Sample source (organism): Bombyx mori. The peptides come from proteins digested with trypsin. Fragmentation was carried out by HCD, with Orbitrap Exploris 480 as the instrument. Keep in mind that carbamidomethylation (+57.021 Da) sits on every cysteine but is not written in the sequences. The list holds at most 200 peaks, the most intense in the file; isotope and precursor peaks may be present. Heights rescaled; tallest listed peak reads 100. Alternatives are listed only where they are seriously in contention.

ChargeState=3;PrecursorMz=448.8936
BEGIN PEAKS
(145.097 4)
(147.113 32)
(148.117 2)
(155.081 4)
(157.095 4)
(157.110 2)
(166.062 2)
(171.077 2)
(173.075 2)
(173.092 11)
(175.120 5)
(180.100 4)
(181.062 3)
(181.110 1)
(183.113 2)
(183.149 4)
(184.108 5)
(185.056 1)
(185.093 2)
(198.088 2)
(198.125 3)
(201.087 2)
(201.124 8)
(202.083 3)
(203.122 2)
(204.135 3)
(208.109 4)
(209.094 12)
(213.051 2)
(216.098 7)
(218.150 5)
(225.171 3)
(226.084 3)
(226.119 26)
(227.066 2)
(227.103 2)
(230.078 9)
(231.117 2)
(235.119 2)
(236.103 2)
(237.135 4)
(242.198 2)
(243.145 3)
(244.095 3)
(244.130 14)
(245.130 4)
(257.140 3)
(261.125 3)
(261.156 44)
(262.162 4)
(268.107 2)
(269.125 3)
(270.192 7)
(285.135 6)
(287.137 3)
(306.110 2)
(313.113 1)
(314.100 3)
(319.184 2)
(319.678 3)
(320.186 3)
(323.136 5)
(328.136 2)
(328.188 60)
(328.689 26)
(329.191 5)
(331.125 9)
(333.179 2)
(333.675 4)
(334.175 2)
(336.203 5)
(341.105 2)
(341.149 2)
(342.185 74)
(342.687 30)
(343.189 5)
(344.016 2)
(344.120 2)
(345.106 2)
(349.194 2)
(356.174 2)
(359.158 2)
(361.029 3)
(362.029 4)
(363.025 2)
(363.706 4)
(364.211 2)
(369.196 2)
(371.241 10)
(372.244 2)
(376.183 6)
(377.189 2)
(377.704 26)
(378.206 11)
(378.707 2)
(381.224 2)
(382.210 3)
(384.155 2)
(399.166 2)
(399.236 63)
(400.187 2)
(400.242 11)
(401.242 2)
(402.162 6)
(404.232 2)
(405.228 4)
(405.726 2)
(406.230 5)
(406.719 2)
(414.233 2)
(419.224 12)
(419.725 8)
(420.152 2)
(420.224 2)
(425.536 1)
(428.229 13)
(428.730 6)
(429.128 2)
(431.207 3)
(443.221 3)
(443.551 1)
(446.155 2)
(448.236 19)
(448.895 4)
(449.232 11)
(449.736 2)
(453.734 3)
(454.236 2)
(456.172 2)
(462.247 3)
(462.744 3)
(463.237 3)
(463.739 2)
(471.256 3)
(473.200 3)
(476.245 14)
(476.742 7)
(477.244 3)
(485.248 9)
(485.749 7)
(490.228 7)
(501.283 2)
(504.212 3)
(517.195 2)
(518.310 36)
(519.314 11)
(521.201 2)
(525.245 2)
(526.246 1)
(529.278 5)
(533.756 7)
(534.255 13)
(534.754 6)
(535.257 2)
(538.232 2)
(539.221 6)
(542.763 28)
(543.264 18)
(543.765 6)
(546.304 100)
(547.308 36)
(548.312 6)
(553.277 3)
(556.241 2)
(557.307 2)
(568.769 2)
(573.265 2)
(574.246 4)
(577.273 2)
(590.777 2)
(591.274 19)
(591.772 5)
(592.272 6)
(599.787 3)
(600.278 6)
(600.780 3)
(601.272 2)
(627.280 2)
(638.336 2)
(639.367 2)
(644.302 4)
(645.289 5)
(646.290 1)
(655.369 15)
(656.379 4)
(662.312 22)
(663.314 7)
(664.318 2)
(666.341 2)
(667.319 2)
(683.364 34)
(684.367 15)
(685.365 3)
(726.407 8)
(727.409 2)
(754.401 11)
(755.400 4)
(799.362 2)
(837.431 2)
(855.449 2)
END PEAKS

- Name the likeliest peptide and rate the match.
  1. RLEFHATNDNK, firm

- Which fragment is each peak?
  145.097 int AT-CO, 147.113 y1, 148.117 y1 isotope, 155.081 int AT-H2O, 173.092 int AT, 198.088 int TN-H2O, 202.083 int ND-CO, 216.098 int TN, 230.078 int ND, 242.198 a2, 243.145 y2-H2O, 244.130 y2-NH3, 245.130 y2-NH3 isotope, 257.140 int FH-CO, 261.156 y2, 262.162 y2 isotope, 270.192 b2, 285.135 int FH, 287.137 y5-H2O++, 313.113 int TND-H2O, 331.125 int TND, 333.179 b5-H2O++, 333.675 b5-NH3++, 334.175 b5-NH3++ isotope, 342.185 b5++, 342.687 b5++ isotope, 343.189 b5++ 2nd isotope, 344.120 int NDN, 356.174 int FHA, 359.158 y3-NH3, 371.241 a3, 372.244 a3 isotope, 376.183 y3, 377.189 y3 isotope, 377.704 b6++, 378.206 b6++ isotope, 378.707 b6++ 2nd isotope, 381.224 b3-H2O, 382.210 b3-NH3, 399.236 b3, 400.187 y7++, 400.242 b3 isotope, 401.242 b3 2nd isotope, 402.162 int ATND, 419.224 b7-H2O++, 419.725 b7-H2O++ isotope, 420.224 b7-H2O++ 2nd isotope, 428.229 b7++, 428.730 b7++ isotope, 443.221 p-NH3+++, 448.895 p+++, 473.200 y4-NH3, 476.245 b8-H2O++, 476.742 b8-H2O++ isotope, 477.244 b8-H2O++ 2nd isotope, 485.248 b8++, 485.749 b8++ isotope, 490.228 y4, 518.310 a4, 519.314 a4 isotope, 529.278 b4-NH3, 533.756 b9-H2O++, 534.255 b9-NH3++, 534.754 b9-NH3++ isotope, 535.257 b9-NH3++ 2nd isotope, 542.763 b9++, 543.264 b9++ isotope, 543.765 b9++ 2nd isotope, 546.304 b4, 547.308 b4 isotope, 548.312 b4 2nd isotope, 573.265 y5-H2O, 574.246 y5-NH3, 590.777 b10-H2O++, 591.274 y5, 592.272 y5 isotope, 599.787 b10++, 644.302 y6-H2O, 645.289 y6-NH3, 646.290 y6-NH3 isotope, 655.369 a5, 662.312 y6, 663.314 y6 isotope, 664.318 y6 2nd isotope, 666.341 b5-NH3, 683.364 b5, 684.367 b5 isotope, 685.365 b5 2nd isotope, 726.407 a6, 727.409 a6 isotope, 754.401 b6, 755.400 b6 isotope, 837.431 b7-H2O, 855.449 b7

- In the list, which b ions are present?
  b2, b3, b4, b5, b6, b7, b8, b9 and b10.

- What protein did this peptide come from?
  Apolipophorins (A0A8R2AHC4), residues 1965 to 1975; it is shared, with other genes numbering 3.